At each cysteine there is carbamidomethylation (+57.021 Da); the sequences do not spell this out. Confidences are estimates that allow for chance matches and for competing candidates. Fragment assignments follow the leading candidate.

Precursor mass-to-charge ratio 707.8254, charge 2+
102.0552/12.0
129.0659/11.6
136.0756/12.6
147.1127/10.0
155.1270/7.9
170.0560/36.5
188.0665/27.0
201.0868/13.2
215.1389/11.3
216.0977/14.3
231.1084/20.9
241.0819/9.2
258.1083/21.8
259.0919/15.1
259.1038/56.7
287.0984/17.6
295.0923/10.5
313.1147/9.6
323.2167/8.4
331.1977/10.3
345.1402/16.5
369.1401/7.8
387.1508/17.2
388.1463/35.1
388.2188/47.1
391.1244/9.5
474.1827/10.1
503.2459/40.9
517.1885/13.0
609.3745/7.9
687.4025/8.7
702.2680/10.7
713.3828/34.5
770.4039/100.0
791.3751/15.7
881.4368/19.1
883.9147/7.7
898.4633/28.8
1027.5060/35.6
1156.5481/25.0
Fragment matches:
| m/z | ion |
|---|---|
| 147.1127 | y1 |
| 331.1977 | y3 |
| 388.2188 | y4 |
| 503.2459 | y5 |
| 713.3828 | y7 |
| 770.4039 | y8 |
| 898.4633 | y9 |
| 1027.5060 | y10 |
| 1156.5481 | y11 |
| 188.0665 | b2 |
| 259.1038 | b3 |
| 388.1463 | b4 |
| 517.1885 | b5 |
| 702.2680 | b7 |
| 881.4368 | y9-NH3 |
| 170.0560 | b2-H2O |
| 231.1084 | a3 |
| 129.0659 | internal GA |
| 201.0868 | internal AE |
| 241.0819 | internal EE-H2O |
| 258.1083 | internal EQ |
| 259.0919 | internal EE |
| 369.1401 | internal EEQ-H2O |
| 387.1508 | internal EEQ |
| 102.0552 | E immonium |
Best match: (carb)-SGAEEQGPIDGPSK
Chance of being right: 0.99
Mods: carbamylation on the N-terminus; Molecular formula: C57H91N17O25; Theoretical neutral mass: 1413.6372 Da; Share of listed intensity explained: 80%; Organism: Homo sapiens; Stretches of unproven order: S1-G2, P8-I9, P12-S13

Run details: The sample originates from Homo sapiens. Recorded for this sample: material: cells; strain: 143B.TK- and its rho0 derivative (mixed); method: SILAC labelling, Q Exactive; silac mix: rho0 cells versus parental 143B.TK- cells. Peptides were generated by digestion with trypsin. Fragmented by HCD.